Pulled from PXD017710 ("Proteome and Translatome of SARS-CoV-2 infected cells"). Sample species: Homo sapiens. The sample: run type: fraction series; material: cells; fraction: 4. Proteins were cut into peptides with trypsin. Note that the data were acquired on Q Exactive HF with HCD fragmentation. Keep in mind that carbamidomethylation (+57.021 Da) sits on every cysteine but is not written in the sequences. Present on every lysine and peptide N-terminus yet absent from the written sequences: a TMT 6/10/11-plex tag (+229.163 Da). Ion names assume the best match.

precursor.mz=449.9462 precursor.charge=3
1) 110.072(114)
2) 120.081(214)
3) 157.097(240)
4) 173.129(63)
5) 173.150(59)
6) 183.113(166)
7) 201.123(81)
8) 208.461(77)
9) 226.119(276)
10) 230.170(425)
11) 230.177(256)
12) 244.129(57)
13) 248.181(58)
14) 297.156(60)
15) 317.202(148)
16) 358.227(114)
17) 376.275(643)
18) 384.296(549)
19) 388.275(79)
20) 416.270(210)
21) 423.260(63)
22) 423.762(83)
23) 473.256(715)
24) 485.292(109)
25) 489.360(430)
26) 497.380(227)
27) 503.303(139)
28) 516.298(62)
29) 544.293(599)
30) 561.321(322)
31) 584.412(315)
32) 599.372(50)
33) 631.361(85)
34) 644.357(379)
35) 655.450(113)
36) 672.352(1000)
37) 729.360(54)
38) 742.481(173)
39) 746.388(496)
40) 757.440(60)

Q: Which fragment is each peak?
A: intact tag (230.170), b_1 (317.202), y_1 (376.275), a_2 (388.275), b_2 (416.270), b_3-H2O (485.292), y_2 (489.360), b_3 (503.303), b_4 (631.361), b_5-NH3 (729.360), b_5 (746.388)

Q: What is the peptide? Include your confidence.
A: SVSQDLIK
Match probability: 0.99

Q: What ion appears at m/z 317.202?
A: It is b_1 at m/z 317.202: the first residue (S), charge 1+.